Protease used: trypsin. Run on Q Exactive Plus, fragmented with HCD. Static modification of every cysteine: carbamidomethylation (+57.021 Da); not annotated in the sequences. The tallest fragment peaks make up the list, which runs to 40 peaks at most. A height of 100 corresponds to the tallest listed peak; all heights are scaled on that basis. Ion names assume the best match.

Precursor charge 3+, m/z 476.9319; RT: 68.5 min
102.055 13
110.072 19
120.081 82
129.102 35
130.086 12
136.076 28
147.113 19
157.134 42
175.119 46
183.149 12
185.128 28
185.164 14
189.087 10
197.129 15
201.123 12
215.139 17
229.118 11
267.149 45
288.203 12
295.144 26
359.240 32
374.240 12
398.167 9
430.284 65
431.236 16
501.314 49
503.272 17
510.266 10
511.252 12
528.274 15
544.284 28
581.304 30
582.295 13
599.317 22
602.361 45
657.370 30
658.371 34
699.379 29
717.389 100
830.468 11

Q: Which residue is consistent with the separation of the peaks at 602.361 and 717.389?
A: Observed difference: 115.028. Matching residue: aspartate (D). Residue mass: 115.027.

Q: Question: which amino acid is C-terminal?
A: Arginine, R.

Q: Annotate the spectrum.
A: 175.119: y1; 288.203: y2; 359.240: y3; 501.314: y5; 602.361: y6; 717.389: y7; 830.468: y8; 185.128: b2; 528.274: b6; 599.317: b7; 699.379: y7-H2O; 510.266: b6-H2O; 511.252: b6-NH3; 581.304: b7-H2O; 157.134: a2; 201.123: internal LD-CO; 229.118: internal LD

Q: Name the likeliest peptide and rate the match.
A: LATGANALDTAAAIR [99%]

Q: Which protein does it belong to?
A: Multidrug efflux pump subunit AcrB (acrB, P31224), residues 293 to 307.

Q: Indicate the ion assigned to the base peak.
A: mz=717.389; ion=y7; description=the last 7 residues (DTAAAIR), charge 1+